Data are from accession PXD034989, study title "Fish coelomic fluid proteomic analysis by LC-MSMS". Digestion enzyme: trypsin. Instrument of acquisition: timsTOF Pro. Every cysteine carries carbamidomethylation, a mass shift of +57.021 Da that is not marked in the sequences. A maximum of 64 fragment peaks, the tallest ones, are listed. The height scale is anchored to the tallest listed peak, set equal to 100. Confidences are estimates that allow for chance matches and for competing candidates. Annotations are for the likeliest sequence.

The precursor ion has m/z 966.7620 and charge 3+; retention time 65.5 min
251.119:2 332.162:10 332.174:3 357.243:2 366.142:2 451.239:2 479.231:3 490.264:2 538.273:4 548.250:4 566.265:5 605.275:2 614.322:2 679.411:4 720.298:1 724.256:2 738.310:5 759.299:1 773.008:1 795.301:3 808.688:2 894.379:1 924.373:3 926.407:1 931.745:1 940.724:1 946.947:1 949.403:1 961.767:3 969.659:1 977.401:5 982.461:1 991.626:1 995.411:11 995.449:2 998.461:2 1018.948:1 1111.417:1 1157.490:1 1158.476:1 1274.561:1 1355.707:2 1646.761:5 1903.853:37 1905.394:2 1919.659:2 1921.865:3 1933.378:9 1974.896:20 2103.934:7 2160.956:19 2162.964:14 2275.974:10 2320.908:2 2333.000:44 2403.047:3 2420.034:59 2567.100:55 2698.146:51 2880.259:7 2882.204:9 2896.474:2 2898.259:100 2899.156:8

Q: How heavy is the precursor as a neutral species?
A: Take the m/z, subtract 1.00728, multiply what remains by 3, and you get 2897.264 Da.

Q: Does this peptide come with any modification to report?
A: No.

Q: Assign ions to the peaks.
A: 679.411: y6, 614.322: y10^2, 1355.707: y11, 1646.761: y13, 1903.853: y15, 1974.896: y16, 2103.934: y17, 2160.956: y18, 2275.974: y19, 2333.000: y20, 2420.034: y21, 2567.100: y22, 2698.146: y23, 332.162: b3, 479.231: b4, 566.265: b5, 738.310: b7, 924.373: b9, 995.411: b10, 548.250: b5-H2O, 605.275: b6-H2O, 720.298: b7-H2O, 977.401: b10-H2O, 451.239: a4, 2898.259: prec

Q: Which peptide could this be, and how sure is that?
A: {"SLMFSGDGEAPCCMQDNYRPPQPLK": "99%"}

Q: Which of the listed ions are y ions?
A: y6, y10, y11, y13, y15, y16, y17, y18, y19, y20, y21, y22 and y23.

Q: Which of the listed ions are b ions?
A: b3, b4, b5, b7, b9 and b10.

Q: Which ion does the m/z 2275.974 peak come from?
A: The signal at m/z 2275.974 is annotated y19: the last 19 residues (DGEAPCCMQDNYRPPQPLK), charge 1+.